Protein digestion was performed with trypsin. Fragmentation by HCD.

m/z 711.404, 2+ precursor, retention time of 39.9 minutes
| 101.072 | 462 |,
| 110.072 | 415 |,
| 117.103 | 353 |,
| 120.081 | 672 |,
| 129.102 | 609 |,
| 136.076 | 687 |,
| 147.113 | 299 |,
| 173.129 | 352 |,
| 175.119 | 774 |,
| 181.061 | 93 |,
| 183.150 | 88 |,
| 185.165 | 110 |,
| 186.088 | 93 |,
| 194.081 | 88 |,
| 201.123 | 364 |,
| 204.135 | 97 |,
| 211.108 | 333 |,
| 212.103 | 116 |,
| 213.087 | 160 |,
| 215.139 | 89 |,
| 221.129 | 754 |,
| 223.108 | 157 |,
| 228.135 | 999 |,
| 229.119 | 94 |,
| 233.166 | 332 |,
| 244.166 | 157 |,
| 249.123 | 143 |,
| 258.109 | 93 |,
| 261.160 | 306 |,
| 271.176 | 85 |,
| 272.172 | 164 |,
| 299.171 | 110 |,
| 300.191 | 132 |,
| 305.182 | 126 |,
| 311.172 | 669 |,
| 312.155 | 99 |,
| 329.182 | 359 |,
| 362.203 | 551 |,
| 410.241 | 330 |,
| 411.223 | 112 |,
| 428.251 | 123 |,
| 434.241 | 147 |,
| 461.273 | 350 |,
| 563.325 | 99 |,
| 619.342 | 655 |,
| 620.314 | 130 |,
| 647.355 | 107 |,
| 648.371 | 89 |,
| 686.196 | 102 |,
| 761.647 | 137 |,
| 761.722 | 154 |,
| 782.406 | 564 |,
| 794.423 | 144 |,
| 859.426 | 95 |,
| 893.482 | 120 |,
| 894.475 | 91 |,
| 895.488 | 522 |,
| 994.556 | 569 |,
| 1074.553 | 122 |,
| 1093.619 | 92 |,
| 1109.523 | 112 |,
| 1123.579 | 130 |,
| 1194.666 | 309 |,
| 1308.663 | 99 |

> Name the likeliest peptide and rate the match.
VQTVVLYGTVGTGK (confidence 99%)

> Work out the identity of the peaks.
228.135 b2 | 136.076 Y immonium | 311.172 b3-H2O | 619.342 y7 | 129.102 y1-H2O | 994.556 y10 | 782.406 y8 | 362.203 y4 | 895.488 y9 | 101.072 Q immonium | 201.123 internal-TV | 329.182 b3 | 173.129 internal-TV-CO | 461.273 y5 | 211.108 b2-NH3 | 410.241 b4-H2O | 1194.666 y12 | 147.113 y1 | 300.191 internal-TVV | 305.182 y3 | 428.251 b4 | 411.223 b4-NH3 | 312.155 b3-NH3 | 204.135 y2 | 1093.619 y11

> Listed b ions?
b2, b3 and b4.

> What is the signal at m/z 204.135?
mz=204.135; ion=y2; description=the last 2 residues (GK), charge 1+

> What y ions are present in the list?
y1, y2, y3, y4, y5, y7, y8, y9, y10, y11 and y12.

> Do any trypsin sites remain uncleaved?
No.